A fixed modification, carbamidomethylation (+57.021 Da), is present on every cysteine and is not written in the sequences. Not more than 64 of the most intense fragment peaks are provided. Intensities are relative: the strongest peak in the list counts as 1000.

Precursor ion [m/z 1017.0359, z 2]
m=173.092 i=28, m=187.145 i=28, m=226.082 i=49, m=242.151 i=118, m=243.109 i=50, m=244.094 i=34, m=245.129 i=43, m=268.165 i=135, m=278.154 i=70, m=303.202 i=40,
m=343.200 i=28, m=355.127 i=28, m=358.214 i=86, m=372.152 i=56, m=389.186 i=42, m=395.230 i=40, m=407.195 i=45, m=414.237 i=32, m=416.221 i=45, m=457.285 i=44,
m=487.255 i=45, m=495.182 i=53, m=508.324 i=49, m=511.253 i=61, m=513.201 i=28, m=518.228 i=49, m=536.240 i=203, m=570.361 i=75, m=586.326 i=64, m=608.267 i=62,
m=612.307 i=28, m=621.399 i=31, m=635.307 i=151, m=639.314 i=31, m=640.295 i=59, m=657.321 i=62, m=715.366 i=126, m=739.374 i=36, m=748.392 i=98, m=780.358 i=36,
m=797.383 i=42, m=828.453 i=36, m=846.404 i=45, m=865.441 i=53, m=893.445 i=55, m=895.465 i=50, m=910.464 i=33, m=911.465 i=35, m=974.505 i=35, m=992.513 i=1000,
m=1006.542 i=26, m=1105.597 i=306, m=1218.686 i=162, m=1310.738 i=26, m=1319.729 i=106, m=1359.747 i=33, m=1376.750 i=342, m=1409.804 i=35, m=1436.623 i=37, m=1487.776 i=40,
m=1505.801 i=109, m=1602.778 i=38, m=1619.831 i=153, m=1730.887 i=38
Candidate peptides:
  ATIQNEGTLLPFLVEEMK - very high, 99%
Calculated monoisotopic mass: 2032.0551 Da | Precursor error: +1.1 ppm | Explained intensity: 81% | Cleavages seen: 14 of 17 | Protein match: Fumarate hydratase class I (fumB, D8DVN2) | Order not shown by the fragments: A1-T2, I3-Q4, M17-K18
Identified fragments:
m=173.092 i=28 "b2", m=187.145 i=28 "unknown", m=226.082 i=49 "int. NE-H2O", m=242.151 i=118 "int. IQ", m=243.109 i=50 "int. QN", m=244.094 i=34 "int. NE", m=245.129 i=43 "int. PF", m=268.165 i=135 "b3-H2O", m=278.154 i=70 "y2", m=303.202 i=40 "unknown",
m=343.200 i=28 "int. TIQ", m=355.127 i=28 "unknown", m=358.214 i=86 "int. LPF", m=372.152 i=56 "int. QNE", m=389.186 i=42 "y3-H2O", m=395.230 i=40 "unknown", m=407.195 i=45 "y3", m=414.237 i=32 "b4", m=416.221 i=45 "unknown", m=457.285 i=44 "int. PFLV",
m=487.255 i=45 "unknown", m=495.182 i=53 "unknown", m=508.324 i=49 "unknown", m=511.253 i=61 "b5-NH3", m=513.201 i=28 "unknown", m=518.228 i=49 "y4-H2O", m=536.240 i=203 "y4", m=570.361 i=75 "unknown", m=586.326 i=64 "int. PFLVE", m=608.267 i=62 "unknown",
m=612.307 i=28 "unknown", m=621.399 i=31 "unknown", m=635.307 i=151 "y5", m=639.314 i=31 "b6-H2O", m=640.295 i=59 "b6-NH3", m=657.321 i=62 "b6", m=715.366 i=126 "int. PFLVEE", m=739.374 i=36 "unknown", m=748.392 i=98 "y6", m=780.358 i=36 "unknown",
m=797.383 i=42 "b8-H2O", m=828.453 i=36 "unknown", m=846.404 i=45 "unknown", m=865.441 i=53 "y15-H2O 2+", m=893.445 i=55 "unknown", m=895.465 i=50 "y7", m=910.464 i=33 "b9-H2O", m=911.465 i=35 "b9-H2O isotope", m=974.505 i=35 "y8-H2O", m=992.513 i=1000 "y8",
m=1006.542 i=26 "unknown", m=1105.597 i=306 "y9", m=1218.686 i=162 "y10", m=1310.738 i=26 "unknown", m=1319.729 i=106 "y11", m=1359.747 i=33 "unknown", m=1376.750 i=342 "y12", m=1409.804 i=35 "unknown", m=1436.623 i=37 "unknown", m=1487.776 i=40 "y13-H2O",
m=1505.801 i=109 "y13", m=1602.778 i=38 "unknown", m=1619.831 i=153 "y14", m=1730.887 i=38 "unknown"

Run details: Taxonomy: Segatella baroniae B14. Digestion of the proteins employed trypsin. The instrument was Q Exactive HF, and the fragmentation method was HCD.